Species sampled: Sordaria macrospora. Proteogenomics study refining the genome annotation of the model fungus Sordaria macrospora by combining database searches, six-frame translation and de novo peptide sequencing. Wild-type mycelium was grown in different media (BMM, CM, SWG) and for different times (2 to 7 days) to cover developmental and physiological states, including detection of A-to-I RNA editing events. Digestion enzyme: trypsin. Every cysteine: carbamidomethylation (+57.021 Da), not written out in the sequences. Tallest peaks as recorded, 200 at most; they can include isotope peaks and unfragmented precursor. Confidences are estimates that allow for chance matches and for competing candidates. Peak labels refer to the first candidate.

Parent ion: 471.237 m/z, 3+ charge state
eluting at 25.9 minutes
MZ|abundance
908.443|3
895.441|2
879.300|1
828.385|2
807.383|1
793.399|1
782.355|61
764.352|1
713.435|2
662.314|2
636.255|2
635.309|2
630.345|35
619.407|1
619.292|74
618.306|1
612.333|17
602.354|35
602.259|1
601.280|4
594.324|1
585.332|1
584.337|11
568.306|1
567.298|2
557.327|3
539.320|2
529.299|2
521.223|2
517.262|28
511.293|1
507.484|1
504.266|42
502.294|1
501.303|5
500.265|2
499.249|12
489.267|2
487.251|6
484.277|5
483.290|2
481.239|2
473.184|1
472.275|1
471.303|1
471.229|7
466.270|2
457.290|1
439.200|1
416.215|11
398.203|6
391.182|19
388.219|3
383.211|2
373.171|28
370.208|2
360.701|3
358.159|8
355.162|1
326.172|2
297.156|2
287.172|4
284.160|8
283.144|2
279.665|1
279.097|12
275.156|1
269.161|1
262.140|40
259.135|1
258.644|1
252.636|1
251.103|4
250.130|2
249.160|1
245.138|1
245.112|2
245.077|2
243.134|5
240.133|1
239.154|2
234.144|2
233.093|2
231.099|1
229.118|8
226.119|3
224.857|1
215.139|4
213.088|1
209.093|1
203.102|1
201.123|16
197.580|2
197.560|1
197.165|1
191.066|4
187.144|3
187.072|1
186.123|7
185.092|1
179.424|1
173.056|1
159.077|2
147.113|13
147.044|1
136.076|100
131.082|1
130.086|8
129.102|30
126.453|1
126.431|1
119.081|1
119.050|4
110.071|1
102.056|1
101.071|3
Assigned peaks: 147.113 is y1 +K | 262.140 is y2 +D | 391.182 is y3 +E | 504.266 is y4 +L | 252.636 is y4²⁺ | 619.292 is y5 +D | 782.355 is y6 +Y | 895.441 is y7 +L | 159.077 is b2 +TG | 287.172 is b3 +K | 416.215 is b4 +E | 517.262 is b5 +T | 259.135 is b5²⁺ | 630.345 is b6 +L | 793.399 is b7 +Y | 908.443 is b8 +D | 129.102 is y1-H2O | 130.086 is y1-NH3 | 245.112 is y2-NH3 | 373.171 is y3-H2O | 601.280 is y5-H2O | 764.352 is y6-H2O | 618.306 is y10-H2O²⁺ | 269.161 is b3-H2O | 398.203 is b4-H2O | 499.249 is b5-H2O | 250.130 is b5-H2O²⁺ | 612.333 is b6-H2O | 131.082 is a2 | 388.219 is a4 | 489.267 is a5 | 602.354 is a6 | 186.123 is GK internal | 187.144 is TL-CO internal | 201.123 is DL-CO internal | 203.102 is ET-CO internal | 213.088 is ET-H2O internal | 215.139 is TL internal | 229.118 is DL internal | 231.099 is ET internal | 243.134 is LE internal | 245.077 is ED internal | 251.103 is YD-CO internal | 279.097 is YD internal | 358.159 is DLE internal | 472.275 is KETL internal | 521.223 is YDLE internal | 102.056 is E immonium | 136.076 is Y immonium
Putative IDs:
1) TGKETLYDLEDK | 99%
Chemical formula: C61H98N14O24
Theoretical neutral mass: 1410.6878 Da
Protein's organism: Sordaria macrospora
Residues the ladder does not order: T1-G2